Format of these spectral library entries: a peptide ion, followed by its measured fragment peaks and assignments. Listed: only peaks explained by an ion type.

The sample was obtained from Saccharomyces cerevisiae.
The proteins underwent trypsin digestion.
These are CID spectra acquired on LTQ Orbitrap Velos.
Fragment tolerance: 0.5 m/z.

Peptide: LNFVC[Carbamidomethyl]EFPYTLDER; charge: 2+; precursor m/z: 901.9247
* 304.14 = 20.7 <y2>
* 375.26 = 16.2 <b3>
* 419.23 = 7.5 <y3>
* 474.38 = 7.7 <b4>
* 532.34 = 11.0 <y4>
* 633.42 = 21.7 <y5>
* 746.37 = 9.3 <b6-NH3>
* 763.52 = 16.0 <b6>
* 764.54 = 6.0 <b6 isotope>
* 796.50 = 15.0 <y6>
* 797.56 = 9.2 <y6 isotope>
* 875.53 = 12.6 <y7-H2O>
* 910.56 = 8.5 <b7>
* 1007.62 = 6.0 <b8>
* 1040.59 = 100.0 <y8>
* 1041.70 = 33.0 <y8 isotope>
* 1169.64 = 33.2 <y9>
* 1170.63 = 16.6 <b9>
* 1329.69 = 82.8 <y10>
* 1330.72 = 48.5 <y10 isotope>
* 1384.74 = 5.2 <b11>
* 1428.79 = 21.5 <y11>
* 1429.76 = 13.8 <y11 isotope>
P(correct): 99%

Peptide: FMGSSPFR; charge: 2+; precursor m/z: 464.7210
* 158.04 = 2.9 <y1-NH3>
* 251.02 = 30.5 <a2>
* 279.06 = 15.6 <b2>
* 336.10 = 3.4 <b3>
* 391.29 = 4.0 <y7++>
* 419.22 = 8.4 <y3>
* 420.21 = 3.0 <y3 isotope>
* 423.22 = 3.4 <b4>
* 506.26 = 7.4 <y4>
* 593.32 = 5.2 <y5>
* 594.41 = 2.5 <y5 isotope>
* 607.38 = 2.5 <b6>
* 632.37 = 6.0 <y6-H2O>
* 650.30 = 100.0 <y6>
* 651.30 = 16.4 <y6 isotope>
* 781.35 = 3.1 <y7>
P(correct): 99%

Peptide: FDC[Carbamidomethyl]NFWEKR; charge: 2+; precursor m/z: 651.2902
* 263.07 = 4.7 <b2>
* 303.14 = 23.7 <y2>
* 423.10 = 6.3 <b3>
* 432.22 = 13.0 <y3>
* 433.21 = 3.8 <y3 isotope>
* 520.33 = 100.0 <y7++>
* 537.20 = 4.3 <b4>
* 577.83 = 31.0 <y8++>
* 618.31 = 41.6 <y4>
* 619.38 = 14.1 <y4 isotope>
* 684.17 = 5.9 <b5>
* 765.37 = 21.8 <y5>
* 766.37 = 8.1 <y5 isotope>
* 862.48 = 9.2 <y6-NH3>
* 863.44 = 4.9 <y6-NH3 isotope>
* 879.45 = 18.9 <y6>
* 880.41 = 8.4 <y6 isotope>
* 982.41 = 5.0 <b7-NH3>
* 999.32 = 5.7 <b7>
* 1022.46 = 4.3 <y7-NH3>
* 1039.48 = 9.6 <y7>
* 1040.47 = 3.8 <y7 isotope>
P(correct): 99%

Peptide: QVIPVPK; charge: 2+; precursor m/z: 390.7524
* 147.00 = 4.5 <y1>
* 227.17 = 3.1 <y2-NH3>
* 244.15 = 73.4 <y2>
* 323.38 = 2.3 <b3-H2O>
* 341.29 = 26.3 <b3>
* 440.27 = 33.9 <y4>
* 519.50 = 2.2 <b5-H2O>
* 537.46 = 100.0 <b5>
* 553.43 = 3.8 <y5>
P(correct): 98%

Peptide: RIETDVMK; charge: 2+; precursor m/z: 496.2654
* 278.19 = 12.5 <y2>
* 377.26 = 34.5 <y3>
* 382.30 = 11.2 <b3-NH3>
* 615.39 = 100.0 <b5>
* 616.42 = 30.8 <b5 isotope>
* 714.43 = 56.8 <b6>
* 715.41 = 22.6 <b6 isotope>
* 845.49 = 62.6 <b7>
* 846.51 = 25.4 <b7 isotope>
P(correct): 90%